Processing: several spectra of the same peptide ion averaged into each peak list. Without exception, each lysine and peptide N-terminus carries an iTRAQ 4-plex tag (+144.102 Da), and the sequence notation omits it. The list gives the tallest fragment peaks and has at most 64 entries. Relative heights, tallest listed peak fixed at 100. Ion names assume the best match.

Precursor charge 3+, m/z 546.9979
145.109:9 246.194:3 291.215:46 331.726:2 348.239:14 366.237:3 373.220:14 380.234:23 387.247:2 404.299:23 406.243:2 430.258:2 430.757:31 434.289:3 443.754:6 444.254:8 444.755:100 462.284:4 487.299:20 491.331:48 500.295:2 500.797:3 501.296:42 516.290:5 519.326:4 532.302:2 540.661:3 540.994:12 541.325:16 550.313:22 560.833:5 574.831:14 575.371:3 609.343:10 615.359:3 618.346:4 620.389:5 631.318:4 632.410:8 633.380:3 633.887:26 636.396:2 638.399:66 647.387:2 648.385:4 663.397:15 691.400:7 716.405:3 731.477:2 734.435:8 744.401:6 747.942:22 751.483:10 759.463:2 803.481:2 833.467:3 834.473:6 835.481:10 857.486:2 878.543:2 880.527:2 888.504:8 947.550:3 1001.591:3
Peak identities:
mz,ion
145.11,tag ion
291.22,y(1)
373.22,b(2)
380.23,b(4)^2
387.25,int KN
404.30,y(2)
444.76,b(5)^2
491.33,y(3)
501.30,b(6)^2
516.29,int KNE
540.99,precursor-H2O^3
541.33,precursor-NH3^3
574.83,b(7)^2
609.34,b(8)-H2O^2
618.35,b(8)^2
620.39,y(4)-H2O
631.32,int DKNE
633.89,y(8)^2
638.40,y(4)
691.40,y(9)^2
751.48,y(5)
759.46,b(4)
880.53,y(6)
888.50,b(5)
1001.59,b(6)
Candidate: IDKNEIFSIK
Reliability: secure, 99%
Mods: only the fixed ones; Formula: C67[13C]9H127N16[15N]3O20; Matched intensity: 67%; Bonds covered: 8 of 9; Order not fixed by the main ion series: K3-N4

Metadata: The sample originates from Plasmodium falciparum. Ions fragmented via HCD.